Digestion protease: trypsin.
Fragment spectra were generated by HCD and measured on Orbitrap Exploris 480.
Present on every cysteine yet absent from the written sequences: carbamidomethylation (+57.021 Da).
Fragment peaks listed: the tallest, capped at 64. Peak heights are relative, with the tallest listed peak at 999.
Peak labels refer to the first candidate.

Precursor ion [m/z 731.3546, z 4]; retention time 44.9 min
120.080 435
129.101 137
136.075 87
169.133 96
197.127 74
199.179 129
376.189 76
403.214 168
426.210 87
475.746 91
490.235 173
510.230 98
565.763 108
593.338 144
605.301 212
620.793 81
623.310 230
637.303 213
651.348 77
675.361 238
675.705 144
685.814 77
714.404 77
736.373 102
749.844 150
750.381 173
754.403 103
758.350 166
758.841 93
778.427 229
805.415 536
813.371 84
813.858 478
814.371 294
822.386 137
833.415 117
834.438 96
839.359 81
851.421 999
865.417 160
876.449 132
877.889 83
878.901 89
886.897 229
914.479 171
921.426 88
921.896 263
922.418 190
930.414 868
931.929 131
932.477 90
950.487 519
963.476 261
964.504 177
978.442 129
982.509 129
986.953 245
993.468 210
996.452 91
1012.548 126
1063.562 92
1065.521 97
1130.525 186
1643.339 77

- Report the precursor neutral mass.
  Neutral mass: 2921.389 Da; formula: (m/z − 1.00728) × 4.

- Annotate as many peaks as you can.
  [(376.19, "y_3 +SNR"), (490.24, "y_4 +N"), (637.30, "y_5 +F"), (750.38, "y_6 +L"), (865.42, "y_7 +D"), (993.47, "y_8 +Q"), (1130.53, "y_9 +H"), (565.76, "y_9++"), (758.35, "y_12++ +QEQ"), (822.39, "y_13++ +Q"), (886.90, "y_14++ +E"), (930.41, "y_15++ +S"), (986.95, "y_16++ +L"), (510.23, "b_5"), (623.31, "b_6 +L"), (851.42, "b_8 +LD"), (426.21, "b_8++"), (950.49, "b_9 +V"), (475.75, "b_9++"), (1063.56, "b_10 +L"), (620.79, "y_10-H2O++"), (685.81, "y_11-NH3++"), (749.84, "y_12-NH3++"), (813.37, "y_13-H2O++"), (813.86, "y_13-NH3++"), (877.89, "y_14-H2O++"), (921.90, "y_15-NH3++"), (978.44, "y_16-NH3++"), (605.30, "b_6-H2O"), (833.42, "b_8-H2O"), (932.48, "b_9-H2O"), (120.08, "Imm-F")]

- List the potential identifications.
  EAHATLLDVLSEQQEQHQDLFNSNR
Chance of being right: 99%

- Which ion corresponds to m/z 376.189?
  m/z 376.189 is y_3: the last 3 residues (SNR), charge 1+.